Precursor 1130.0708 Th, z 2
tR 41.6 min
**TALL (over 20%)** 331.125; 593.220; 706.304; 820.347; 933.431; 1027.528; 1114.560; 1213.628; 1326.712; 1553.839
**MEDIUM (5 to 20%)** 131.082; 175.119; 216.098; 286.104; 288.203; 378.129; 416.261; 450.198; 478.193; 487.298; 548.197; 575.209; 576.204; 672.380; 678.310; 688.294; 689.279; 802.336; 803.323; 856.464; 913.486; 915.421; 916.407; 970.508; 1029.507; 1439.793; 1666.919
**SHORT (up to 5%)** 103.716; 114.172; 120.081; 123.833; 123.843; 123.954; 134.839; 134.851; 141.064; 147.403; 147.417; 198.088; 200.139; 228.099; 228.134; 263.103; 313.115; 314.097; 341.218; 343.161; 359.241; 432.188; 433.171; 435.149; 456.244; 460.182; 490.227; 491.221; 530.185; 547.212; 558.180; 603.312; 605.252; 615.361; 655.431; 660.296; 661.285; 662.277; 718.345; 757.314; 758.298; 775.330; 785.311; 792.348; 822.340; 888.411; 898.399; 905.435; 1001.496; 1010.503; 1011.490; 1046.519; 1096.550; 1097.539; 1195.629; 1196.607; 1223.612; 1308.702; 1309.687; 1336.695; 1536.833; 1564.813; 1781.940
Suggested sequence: [Carbamidomethyl]-TGDFDINIIVSGGGPSGQAGAIR
Match probability: 55%
Alternatives: other (45%)
Observed mass: 2258.127 Da
Fragment ions:
mz,ion
175.119,y1
288.203,y2
359.241,y3
416.261,y4
487.298,y5
615.361,y6
672.380,y7
856.464,y9
913.486,y10
970.508,y11
1027.528,y12
1114.560,y13
1213.628,y14
1326.712,y15
1439.793,y16
1553.839,y17
1666.919,y18
1781.940,y19
216.098,b2
331.125,b3
478.193,b4
593.220,b5
706.304,b6
820.347,b7
933.431,b8
1046.519,b9
1010.503,y12-NH3
1096.550,y13-H2O
1097.539,y13-NH3
1196.607,y14-NH3
1308.702,y15-H2O
1309.687,y15-NH3
198.088,b2-H2O
313.115,b3-H2O
460.182,b4-H2O
575.209,b5-H2O
688.294,b6-H2O
802.336,b7-H2O
803.323,b7-NH3
915.421,b8-H2O
916.407,b8-NH3
131.082,a1
450.198,a4
678.310,a6
792.348,a7
905.435,a8
200.139,int(IN-CO)
228.134,int(IN)
263.103,int(DF)
341.218,int(INI)
343.161,int(DIN)
378.129,int(DFD)
435.149,int(GDFD)
456.244,int(DINI)
490.227,int(FDIN)
120.081,immonium F

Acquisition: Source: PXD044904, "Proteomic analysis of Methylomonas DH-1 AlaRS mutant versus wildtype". Sample origin: Methylomonas sp. Recorded for this sample: strain: DH-1; material: cells; medium: nitrate mineral salts medium with 20% methane. Peptides were generated by digestion with trypsin. Spectra were acquired by HCD fragmentation; the instrument was Q Exactive Plus.